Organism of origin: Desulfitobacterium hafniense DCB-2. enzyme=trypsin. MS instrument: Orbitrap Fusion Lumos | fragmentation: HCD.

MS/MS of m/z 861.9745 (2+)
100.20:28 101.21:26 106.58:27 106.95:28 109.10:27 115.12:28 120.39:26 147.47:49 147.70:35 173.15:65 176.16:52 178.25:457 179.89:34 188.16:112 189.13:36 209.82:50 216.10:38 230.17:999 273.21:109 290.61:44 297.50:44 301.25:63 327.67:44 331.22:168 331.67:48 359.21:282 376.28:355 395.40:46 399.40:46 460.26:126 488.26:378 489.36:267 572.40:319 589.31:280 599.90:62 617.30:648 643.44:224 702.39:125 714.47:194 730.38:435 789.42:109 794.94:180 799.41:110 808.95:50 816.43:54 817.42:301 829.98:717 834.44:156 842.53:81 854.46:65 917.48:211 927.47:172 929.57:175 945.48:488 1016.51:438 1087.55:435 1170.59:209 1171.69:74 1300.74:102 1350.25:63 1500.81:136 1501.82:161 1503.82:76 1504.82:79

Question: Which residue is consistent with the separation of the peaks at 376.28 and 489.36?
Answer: The residue matching the gap of 113.08 is leucine or isoleucine (L/I), residue mass 113.08.

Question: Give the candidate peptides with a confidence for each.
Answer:
1. [+229.1629]-EEELSQAAM[+15.9949]LK[+229.1629] - 0.99

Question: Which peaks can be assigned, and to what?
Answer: internal SQ 216.10 | tag ion 230.17 | a1 331.22 | b1 359.21 | y1 376.28 | a2 460.26 | b2 488.26 | y2 489.36 | y3-CH4SO 572.40 | a3 589.31 | b3 617.30 | y4-CH4SO 643.44 | a4 702.39 | y5-CH4SO 714.47 | b4 730.38 | a5 789.42 | b5-H2O 799.41 | b5 817.42 | parent-CH4SO^2 829.98 | y6-CH4SO 842.53 | a6 917.48 | b6-H2O 927.47 | y7-CH4SO 929.57 | b6 945.48 | b7 1016.51 | b8 1087.55 | b9-CH4SO 1170.59 | y9-CH4SO 1171.69 | y10-CH4SO 1300.74

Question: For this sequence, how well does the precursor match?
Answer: Calc. m/z 861.9710, error +4.0 ppm.

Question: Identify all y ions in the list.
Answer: y1 and y2.

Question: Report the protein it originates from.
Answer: Phenylalanine--tRNA ligase alpha subunit (pheS, B8G0L8), residues 76 to 86.